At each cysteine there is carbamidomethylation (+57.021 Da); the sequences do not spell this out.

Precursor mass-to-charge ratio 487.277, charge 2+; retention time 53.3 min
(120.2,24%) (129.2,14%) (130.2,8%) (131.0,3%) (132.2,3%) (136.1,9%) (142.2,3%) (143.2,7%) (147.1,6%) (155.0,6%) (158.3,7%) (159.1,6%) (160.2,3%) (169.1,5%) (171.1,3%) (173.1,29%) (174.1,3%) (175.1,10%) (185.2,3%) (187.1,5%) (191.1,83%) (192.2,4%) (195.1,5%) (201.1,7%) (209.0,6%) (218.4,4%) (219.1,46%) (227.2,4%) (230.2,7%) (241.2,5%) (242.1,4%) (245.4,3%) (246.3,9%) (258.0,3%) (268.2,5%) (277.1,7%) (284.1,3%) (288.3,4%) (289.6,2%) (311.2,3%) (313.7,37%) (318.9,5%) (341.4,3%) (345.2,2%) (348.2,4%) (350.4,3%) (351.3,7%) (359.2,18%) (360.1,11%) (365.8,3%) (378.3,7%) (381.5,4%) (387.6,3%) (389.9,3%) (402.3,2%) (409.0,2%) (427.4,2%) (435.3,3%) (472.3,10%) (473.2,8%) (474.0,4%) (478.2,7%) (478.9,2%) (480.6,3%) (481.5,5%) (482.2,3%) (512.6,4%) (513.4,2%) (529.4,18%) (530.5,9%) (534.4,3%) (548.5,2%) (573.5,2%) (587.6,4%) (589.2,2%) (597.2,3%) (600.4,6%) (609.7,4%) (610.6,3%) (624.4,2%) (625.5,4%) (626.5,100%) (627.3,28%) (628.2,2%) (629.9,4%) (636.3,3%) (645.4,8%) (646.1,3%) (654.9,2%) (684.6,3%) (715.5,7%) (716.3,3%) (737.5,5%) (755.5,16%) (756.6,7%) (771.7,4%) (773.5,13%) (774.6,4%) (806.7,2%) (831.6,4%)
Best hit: AFEPGLLAR
Confidence in the match: 99%
Monoisotopic mass: 972.5393 Da | Bond coverage: 7 of 8 | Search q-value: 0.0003 | Neutral mass: 972.539 Da
Interpreted peaks: y1 at 175.1; y2 at 246.3; y3 at 359.2; y4 at 472.3; y5 at 529.4; y6 at 626.5; y6^2 at 313.7; y7 at 755.5; b2 at 219.1; b3 at 348.2; b2-H2O at 201.1; a2 at 191.1; immonium F at 120.2; y6 isotope at 627.3; y7 isotope at 756.6

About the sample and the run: The sample was obtained from Methylorubrum extorquens PA1. Recorded for this sample: strain: PA1; material: bacterial cells. The peptides come from proteins digested with trypsin. Measured on Orbitrap Fusion (HCD). Expect fragment mass errors of up to 0.5 m/z.